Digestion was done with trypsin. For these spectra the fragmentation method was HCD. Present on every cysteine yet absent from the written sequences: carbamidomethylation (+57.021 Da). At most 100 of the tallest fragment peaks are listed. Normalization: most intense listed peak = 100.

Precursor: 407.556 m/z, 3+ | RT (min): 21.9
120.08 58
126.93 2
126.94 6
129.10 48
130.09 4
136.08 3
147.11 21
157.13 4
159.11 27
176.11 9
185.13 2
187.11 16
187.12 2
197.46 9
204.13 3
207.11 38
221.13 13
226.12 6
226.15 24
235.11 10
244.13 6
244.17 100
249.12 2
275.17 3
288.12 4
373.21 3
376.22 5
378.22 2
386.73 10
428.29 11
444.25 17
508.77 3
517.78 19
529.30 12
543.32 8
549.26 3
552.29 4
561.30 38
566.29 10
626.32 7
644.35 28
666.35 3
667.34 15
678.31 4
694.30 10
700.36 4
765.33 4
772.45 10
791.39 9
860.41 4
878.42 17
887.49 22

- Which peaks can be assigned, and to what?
  y1 +K	147.11
y2 +P	244.17
y4 +AL	428.29
y5 +D	543.32
y6 +T	644.35
y7 +K	772.45
y7++	386.73
y8 +D	887.49
y8++	444.25
y9++ +F	517.78
y10++ +S	561.30
b2 +VS	187.11
y1-H2O	129.10
y1-NH3	130.09
y2-H2O	226.15
y7-NH3++	378.22
y9-H2O++	508.77
y10-H2O++	552.29
a2	159.11
internal AL-CO	157.13
internal AL	185.13
internal SF-CO	207.11
internal SF	235.11
internal TDA	288.12
immonium F	120.08

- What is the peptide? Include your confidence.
  VSFDKTDALPK
Assignment confidence: 0.99

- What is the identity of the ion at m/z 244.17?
  mz=244.17; ion=y2; description=the last 2 residues (PK), charge 1+

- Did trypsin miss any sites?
  Yes: after K5 (1 in all).

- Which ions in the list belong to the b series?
  b2.

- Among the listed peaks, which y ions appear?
  y1, y2, y4, y5, y6, y7, y8, y9 and y10.